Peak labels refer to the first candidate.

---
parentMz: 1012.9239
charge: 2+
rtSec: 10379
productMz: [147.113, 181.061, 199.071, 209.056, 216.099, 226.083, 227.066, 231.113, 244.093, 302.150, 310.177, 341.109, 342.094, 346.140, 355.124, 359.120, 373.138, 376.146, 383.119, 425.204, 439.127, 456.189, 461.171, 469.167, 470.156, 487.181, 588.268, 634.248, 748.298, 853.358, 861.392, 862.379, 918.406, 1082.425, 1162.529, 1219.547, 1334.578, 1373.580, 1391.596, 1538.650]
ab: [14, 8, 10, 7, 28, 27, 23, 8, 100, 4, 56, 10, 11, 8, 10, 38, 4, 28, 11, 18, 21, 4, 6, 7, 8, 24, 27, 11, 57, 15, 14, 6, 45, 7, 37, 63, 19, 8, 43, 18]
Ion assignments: {"y(1) +K": 147.113, "y(2) +Y": 310.177, "y(3) +D": 425.204, "y(4) +Y": 588.268, "y(5) +C(+57.02)": 748.298, "y(7) +GL": 918.406, "y(9) +PF": 1162.529, "y(10) +G": 1219.547, "y(11) +N(+0.98)": 1334.578, "y(12) +G": 1391.596, "b(2) +NE": 244.093, "b(3) +D": 359.120, "b(4) +Q": 487.181, "b(5) +F": 634.248, "y(12)-H2O": 1373.580, "b(2)-H2O": 226.083, "b(2)-NH3": 227.066, "b(3)-H2O": 341.109, "b(3)-NH3": 342.094, "b(4)-H2O": 469.167, "b(4)-NH3": 470.156, "a(2)": 216.099, "GPF internal": 302.150, "EDQ-H2O internal": 355.124, "EDQ internal": 373.138, "C(+57.02)YD internal": 439.127}
ID: NEDQFGN(+0.98)GPFGLC(+57.02)YDYK (confidence 99%)
Modified residues: deamidation on N7 and carbamidomethylation on C13 | Calculated monoisotopic mass: 2023.8258 Da | From protein: Mucin-2 (MUC2, Q02817) | Residues: 1367-1383 | Species: Homo sapiens | Measured neutral mass: 2023.833 Da

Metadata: This sample is of Homo sapiens origin. Experimental condition: material: colon mucosa biopsy; clinical group: rheumatoid arthritis, gastrointestinal healthy; method: label-free LC-MS/MS, Q Exactive Plus, positive DDA. Proteins were proteolysed with trypsin. Fragment ions were generated by HCD.